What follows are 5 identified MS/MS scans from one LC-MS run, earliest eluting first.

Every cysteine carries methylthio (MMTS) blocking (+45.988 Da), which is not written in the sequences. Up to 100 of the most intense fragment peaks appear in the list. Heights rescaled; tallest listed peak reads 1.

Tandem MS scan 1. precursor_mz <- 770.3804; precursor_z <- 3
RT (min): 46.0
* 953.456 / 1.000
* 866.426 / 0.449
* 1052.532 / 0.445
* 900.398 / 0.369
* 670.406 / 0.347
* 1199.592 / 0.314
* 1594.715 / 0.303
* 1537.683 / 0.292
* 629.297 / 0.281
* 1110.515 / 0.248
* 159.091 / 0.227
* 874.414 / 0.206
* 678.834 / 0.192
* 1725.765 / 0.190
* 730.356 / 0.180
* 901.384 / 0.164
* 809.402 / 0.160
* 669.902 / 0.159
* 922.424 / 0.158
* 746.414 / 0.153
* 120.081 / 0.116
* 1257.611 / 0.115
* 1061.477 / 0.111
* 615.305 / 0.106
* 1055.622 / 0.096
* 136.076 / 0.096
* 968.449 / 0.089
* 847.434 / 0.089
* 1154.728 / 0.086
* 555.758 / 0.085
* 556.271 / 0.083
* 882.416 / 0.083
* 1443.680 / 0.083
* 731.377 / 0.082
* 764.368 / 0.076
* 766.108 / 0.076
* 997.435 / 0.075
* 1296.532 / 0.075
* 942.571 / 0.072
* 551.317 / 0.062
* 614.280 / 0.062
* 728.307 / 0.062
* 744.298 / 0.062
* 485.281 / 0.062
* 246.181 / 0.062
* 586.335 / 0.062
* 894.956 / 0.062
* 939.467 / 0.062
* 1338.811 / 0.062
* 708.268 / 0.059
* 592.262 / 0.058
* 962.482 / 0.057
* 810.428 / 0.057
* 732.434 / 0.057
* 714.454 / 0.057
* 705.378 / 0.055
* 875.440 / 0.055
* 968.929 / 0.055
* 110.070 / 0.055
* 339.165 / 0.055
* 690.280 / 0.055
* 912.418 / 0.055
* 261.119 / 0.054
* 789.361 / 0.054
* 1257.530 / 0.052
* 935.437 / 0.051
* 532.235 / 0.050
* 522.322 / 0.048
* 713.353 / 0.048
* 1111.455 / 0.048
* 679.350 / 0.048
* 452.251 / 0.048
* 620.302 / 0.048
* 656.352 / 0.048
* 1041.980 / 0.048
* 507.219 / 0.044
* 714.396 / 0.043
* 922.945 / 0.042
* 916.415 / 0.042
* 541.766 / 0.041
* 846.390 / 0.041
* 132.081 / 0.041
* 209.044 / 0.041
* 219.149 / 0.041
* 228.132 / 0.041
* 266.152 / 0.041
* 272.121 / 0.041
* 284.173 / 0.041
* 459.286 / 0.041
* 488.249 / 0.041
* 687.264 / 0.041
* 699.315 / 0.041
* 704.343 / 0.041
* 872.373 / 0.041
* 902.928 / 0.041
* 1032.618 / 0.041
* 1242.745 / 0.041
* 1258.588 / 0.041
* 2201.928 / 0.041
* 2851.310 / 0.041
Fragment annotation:
110.070	H immonium
120.081	F immonium
136.076	Y immonium
246.181	y2
272.121	b3
522.322	y4
555.758	b10 2+
620.302	b11-H2O 2+
629.297	b11 2+
678.834	b12 2+
705.378	y13 2+
713.353	b13-H2O 2+
764.368	p-H2O 3+
809.402	y7
866.426	y8
900.398	b8
935.437	y9-H2O
953.456	y9
997.435	b9
1052.532	y10
1110.515	b10
1199.592	y11
1257.611	b11
1443.680	b13
Putative IDs:
#1 GVDFHDTQPLFVSGGDDYLVK	90%
Calculated mass: 2308.1012 Da; Cleavages seen: 10 of 20; Protein's organism: Trypanosoma brucei

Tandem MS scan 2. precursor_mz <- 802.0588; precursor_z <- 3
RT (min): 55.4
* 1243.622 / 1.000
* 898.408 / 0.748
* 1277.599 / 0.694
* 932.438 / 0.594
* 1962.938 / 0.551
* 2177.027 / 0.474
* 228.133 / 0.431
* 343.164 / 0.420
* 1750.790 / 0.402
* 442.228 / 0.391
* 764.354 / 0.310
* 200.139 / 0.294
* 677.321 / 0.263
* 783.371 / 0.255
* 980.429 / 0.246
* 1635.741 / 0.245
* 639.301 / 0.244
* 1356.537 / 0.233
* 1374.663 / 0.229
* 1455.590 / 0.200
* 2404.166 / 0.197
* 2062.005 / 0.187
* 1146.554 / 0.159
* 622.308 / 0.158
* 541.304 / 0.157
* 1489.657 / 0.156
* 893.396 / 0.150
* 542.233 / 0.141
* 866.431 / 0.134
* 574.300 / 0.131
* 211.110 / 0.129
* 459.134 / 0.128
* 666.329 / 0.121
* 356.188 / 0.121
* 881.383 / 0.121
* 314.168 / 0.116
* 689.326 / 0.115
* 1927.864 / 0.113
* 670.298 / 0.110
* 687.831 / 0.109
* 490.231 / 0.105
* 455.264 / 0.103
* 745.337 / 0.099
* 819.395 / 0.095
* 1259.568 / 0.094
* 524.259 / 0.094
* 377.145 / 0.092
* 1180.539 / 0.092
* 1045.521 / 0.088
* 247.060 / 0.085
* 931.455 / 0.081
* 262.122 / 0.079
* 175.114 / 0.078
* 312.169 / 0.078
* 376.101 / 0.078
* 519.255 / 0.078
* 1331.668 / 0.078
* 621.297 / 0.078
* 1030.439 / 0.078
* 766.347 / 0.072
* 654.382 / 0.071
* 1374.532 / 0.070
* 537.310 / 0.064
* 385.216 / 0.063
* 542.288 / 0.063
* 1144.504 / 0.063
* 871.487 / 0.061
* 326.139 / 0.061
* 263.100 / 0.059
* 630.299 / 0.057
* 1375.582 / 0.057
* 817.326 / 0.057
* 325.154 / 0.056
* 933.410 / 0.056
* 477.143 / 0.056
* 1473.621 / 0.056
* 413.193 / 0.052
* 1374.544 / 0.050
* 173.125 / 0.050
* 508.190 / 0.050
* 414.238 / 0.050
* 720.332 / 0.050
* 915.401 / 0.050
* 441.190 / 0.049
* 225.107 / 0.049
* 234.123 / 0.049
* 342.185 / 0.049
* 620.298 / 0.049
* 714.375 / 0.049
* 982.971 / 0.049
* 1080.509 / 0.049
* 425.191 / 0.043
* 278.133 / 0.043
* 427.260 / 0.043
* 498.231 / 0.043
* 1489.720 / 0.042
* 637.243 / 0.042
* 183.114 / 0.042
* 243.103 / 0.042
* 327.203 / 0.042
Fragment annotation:
175.114	y1
200.139	a2
211.110	b2-NH3
228.133	b2
234.123	int. NF-CO
262.122	int. NF
263.100	int. FD
312.169	y2
314.168	int. DVV
325.154	b3-H2O
326.139	b3-NH3
327.203	int. VIN
343.164	b3
377.145	int. NFD
414.238	a4
425.191	b4-NH3
427.260	int. LDVV
442.228	b4
490.231	int. INFD
508.190	int. NFDM
524.259	b5-NH3
541.304	b5
574.300	y4
622.308	y10 2+
654.382	b6
670.298	int. PTNIED
687.831	y11 2+
689.326	y5
745.337	y12 2+
931.455	y7
932.438	y15 2+
1045.521	y8
1080.509	y18-NH3 2+
1144.504	b10-NH3
1146.554	y9
1243.622	y10
1374.663	y11
1489.657	y12
1750.790	y14
1962.938	y16
2062.005	y17
2177.027	y18
2404.166	p
Putative IDs:
#1 NLDVVINFDMPTNIEDYVHR	99%
Calculated mass: 2403.1529 Da; Cleavages seen: 15 of 19; Protein's organism: Trypanosoma brucei

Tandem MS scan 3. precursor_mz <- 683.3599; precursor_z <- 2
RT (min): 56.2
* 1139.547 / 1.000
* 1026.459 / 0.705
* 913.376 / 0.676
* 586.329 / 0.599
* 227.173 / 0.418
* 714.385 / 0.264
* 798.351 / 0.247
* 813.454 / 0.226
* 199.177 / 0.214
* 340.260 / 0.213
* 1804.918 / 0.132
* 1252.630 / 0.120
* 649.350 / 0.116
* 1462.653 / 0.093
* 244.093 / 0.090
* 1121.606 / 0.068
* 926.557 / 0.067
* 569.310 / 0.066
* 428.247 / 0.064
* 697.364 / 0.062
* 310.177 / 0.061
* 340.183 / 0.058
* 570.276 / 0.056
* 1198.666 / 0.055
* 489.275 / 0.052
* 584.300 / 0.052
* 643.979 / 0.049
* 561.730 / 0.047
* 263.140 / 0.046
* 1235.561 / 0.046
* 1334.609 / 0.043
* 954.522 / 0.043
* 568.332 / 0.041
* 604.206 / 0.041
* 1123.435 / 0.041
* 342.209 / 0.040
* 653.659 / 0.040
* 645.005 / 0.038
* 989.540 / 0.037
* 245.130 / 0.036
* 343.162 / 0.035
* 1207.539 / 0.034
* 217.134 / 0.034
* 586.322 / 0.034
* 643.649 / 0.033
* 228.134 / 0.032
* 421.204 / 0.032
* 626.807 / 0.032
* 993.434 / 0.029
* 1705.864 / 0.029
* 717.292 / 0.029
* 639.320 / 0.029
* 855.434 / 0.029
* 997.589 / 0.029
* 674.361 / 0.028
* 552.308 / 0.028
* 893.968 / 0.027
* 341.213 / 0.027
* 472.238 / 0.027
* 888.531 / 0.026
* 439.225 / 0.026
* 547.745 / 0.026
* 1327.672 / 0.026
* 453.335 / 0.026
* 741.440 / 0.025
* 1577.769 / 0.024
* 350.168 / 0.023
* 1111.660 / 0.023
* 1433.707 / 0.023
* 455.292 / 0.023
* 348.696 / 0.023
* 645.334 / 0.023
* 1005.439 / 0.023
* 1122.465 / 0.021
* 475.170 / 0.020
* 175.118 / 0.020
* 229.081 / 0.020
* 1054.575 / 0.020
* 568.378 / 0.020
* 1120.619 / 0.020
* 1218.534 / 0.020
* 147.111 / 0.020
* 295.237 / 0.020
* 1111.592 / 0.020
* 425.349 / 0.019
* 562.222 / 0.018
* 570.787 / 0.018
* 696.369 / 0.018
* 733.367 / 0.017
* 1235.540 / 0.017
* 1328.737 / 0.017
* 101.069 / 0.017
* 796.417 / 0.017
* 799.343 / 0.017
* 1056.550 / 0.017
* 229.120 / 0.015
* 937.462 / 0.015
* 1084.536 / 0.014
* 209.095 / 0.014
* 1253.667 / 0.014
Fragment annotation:
147.111	y1
199.177	a2
227.173	b2
229.120	int. LD
310.177	y2
340.183	int. PLE
340.260	b3
421.204	y3-H2O
425.349	a4
439.225	y3
453.335	b4
455.292	int. LLLD
475.170	int. LDCP
552.308	y4
568.378	b5
570.276	y9 2+
570.787	y9 2+ M+1
626.807	y10 2+
649.350	y5
674.361	p-H2O 2+
796.417	b7-H2O
798.351	y6
799.343	y6 M+1
913.376	y7
1026.459	y8
1056.550	b9
1139.547	y9
1252.630	y10
Putative IDs:
#1 ILLLDCPLEYK	99%
Calculated mass: 1364.7084 Da; Cleavages seen: 10 of 10; Protein's organism: Trypanosoma brucei

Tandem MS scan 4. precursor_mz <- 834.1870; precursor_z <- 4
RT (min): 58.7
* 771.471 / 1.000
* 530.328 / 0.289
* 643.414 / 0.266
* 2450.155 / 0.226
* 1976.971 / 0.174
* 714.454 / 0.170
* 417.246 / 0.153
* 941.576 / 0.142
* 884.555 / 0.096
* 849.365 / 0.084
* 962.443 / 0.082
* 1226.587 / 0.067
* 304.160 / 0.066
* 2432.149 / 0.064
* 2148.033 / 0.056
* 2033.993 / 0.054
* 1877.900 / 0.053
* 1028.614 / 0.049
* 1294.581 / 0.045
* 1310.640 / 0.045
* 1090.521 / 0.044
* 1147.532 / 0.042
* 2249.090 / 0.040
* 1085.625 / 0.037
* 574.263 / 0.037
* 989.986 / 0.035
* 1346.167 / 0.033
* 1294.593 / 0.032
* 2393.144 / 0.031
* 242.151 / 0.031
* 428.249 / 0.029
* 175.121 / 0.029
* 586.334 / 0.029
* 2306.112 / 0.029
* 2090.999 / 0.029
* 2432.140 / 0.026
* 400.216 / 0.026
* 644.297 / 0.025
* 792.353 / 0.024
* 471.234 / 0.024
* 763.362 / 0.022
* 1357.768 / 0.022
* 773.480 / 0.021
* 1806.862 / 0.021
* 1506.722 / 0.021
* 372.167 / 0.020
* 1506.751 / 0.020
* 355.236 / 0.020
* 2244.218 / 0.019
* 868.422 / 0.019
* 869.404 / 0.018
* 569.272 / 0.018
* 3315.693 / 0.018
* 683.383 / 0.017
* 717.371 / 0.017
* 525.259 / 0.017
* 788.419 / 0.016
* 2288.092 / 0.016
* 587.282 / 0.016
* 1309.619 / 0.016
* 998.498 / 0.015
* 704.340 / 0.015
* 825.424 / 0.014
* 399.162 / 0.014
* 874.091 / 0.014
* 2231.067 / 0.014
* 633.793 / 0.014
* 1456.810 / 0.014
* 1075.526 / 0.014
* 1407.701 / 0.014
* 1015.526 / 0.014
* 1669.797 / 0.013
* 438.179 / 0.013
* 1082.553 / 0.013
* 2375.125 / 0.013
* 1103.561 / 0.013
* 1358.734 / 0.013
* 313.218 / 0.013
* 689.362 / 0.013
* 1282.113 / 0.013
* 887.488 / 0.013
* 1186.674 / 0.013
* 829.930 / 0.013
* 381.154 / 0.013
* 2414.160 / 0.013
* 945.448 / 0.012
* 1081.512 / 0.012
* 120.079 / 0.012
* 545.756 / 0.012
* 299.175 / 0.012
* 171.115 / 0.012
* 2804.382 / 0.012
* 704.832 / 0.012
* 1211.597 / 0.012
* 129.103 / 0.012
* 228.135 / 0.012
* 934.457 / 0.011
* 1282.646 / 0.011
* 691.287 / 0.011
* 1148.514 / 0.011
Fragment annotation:
120.079	F immonium
171.115	int. GL
175.121	y1
228.135	int. AVG
242.151	int. LQ
299.175	int. GLQ
304.160	y2
313.218	b3
355.236	int. LGAL
372.167	int. YHA
400.216	y3-NH3
417.246	y3
428.249	b4
471.234	int. VYHA
525.259	b5-NH3
530.328	y4
545.756	b10 2+
574.263	b11 2+
643.414	y5
691.287	b6
704.340	b13 2+
704.832	b13 2+ M+1
714.454	y6
771.471	y7
792.353	b7
829.930	p-NH3 4+
849.365	b8
874.091	b27 3+
884.555	y8
934.457	a9
941.576	y9
962.443	b9
1028.614	y10
1085.625	y11
1090.521	b10
1147.532	b11
1186.674	y12
1282.113	b26 2+
1294.593	b12
1310.640	b27 2+
1346.167	b28 2+
1357.768	y15
1407.701	b13
1456.810	y16
1506.751	b14
1669.797	b15
1806.862	b16
1877.900	b17
1976.971	b18
2033.993	b19
2090.999	b20
2148.033	b21
2231.067	b22-H2O
2244.218	y23
2249.090	b22
2288.092	b23-H2O
2306.112	b23
2375.125	b24-H2O
2393.144	b24
2432.149	b25-H2O
2450.155	b25
2804.382	b29
Putative IDs:
#1 KLADNCTGLQGFLVYHAVGGGTGSGLGALLLER	99%
Calculated mass: 3332.7010 Da; Cleavages seen: 29 of 32; Protein's organism: Trypanosoma brucei

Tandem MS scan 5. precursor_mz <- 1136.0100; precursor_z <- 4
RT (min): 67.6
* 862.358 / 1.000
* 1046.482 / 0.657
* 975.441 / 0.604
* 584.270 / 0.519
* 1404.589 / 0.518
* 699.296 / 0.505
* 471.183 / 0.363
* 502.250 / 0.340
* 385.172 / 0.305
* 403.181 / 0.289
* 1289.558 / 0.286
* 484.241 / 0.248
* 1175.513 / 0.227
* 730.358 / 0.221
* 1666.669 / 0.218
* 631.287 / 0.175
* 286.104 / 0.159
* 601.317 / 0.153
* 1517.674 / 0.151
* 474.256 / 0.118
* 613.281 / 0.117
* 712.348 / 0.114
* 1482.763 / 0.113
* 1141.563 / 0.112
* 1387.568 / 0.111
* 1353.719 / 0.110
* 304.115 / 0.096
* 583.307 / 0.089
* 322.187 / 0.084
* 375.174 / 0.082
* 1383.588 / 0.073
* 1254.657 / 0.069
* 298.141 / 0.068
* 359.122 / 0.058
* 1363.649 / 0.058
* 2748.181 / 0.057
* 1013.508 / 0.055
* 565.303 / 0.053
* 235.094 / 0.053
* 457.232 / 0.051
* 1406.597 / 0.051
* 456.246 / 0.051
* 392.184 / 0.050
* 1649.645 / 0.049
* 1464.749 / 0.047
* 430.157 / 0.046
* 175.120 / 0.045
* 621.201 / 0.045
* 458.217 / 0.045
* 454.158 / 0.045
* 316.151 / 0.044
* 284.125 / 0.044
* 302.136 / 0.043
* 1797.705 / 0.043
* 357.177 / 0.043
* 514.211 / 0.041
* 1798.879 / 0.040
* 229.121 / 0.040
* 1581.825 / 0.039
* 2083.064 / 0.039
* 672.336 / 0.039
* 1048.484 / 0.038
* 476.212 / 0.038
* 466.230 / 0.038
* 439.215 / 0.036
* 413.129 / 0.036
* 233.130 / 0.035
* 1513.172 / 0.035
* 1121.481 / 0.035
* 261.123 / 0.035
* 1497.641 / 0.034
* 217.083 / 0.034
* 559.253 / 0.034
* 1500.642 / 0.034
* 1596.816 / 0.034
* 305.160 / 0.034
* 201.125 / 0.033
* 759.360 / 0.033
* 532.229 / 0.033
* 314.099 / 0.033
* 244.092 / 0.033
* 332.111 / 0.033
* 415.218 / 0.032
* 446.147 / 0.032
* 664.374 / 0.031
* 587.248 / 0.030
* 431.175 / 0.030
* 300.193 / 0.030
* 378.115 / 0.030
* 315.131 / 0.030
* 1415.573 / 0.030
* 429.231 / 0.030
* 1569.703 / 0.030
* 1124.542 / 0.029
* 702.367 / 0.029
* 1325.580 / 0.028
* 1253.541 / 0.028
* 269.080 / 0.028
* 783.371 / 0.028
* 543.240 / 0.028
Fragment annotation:
175.120	y1
201.125	int. TV
217.083	int. DT
229.121	int. VE
233.130	int. PY-CO
244.092	int. EN
261.123	int. PY
284.125	b3-H2O
286.104	int. SDT-H2O
298.141	int. DTV-H2O
300.193	int. TVV
302.136	b3
304.115	int. SDT
305.160	y2-NH3
314.099	int. SDE-H2O
315.131	int. NEA
316.151	int. DTV
322.187	y2
332.111	int. SDE
359.122	int. DNE
378.115	int. CID
385.172	b4-H2O
392.184	int. LYD
403.181	b4
415.218	int. DTVV
429.231	int. TVVE
430.157	int. DNEA
446.147	int. ENSD
454.158	y3-NH3
456.246	int. LVEN
471.183	y3
474.256	a5
476.212	int. PYNT
484.241	b5-H2O
502.250	b5
583.307	b6-H2O
584.270	y4
601.317	b6
699.296	y5
702.367	a7
712.348	b7-H2O
730.358	b7
862.358	y6
975.441	y7
1046.482	y8
1175.513	y9
1289.558	y10
1363.649	b25-H2O 2+
1387.568	y11-NH3
1404.589	y11
1500.642	y12-NH3
1517.674	y12
1649.645	y13-NH3
1666.669	y13
1797.705	y14
2083.064	b19
Putative IDs:
#1 VSDTVVEPYNTTLSVHQLVENSDESMCIDNEALYDICFR	99%
Calculated mass: 4539.9889 Da; Cleavages seen: 20 of 38; Protein's organism: Trypanosoma brucei

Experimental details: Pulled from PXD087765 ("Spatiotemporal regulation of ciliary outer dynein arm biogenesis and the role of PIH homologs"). The biological material was derived from Trypanosoma brucei. Conditions of this sample: genotype: PIH1D1 RNAi knockdown. Digestion protease: trypsin. Instrument for these spectra: TripleTOF 5600.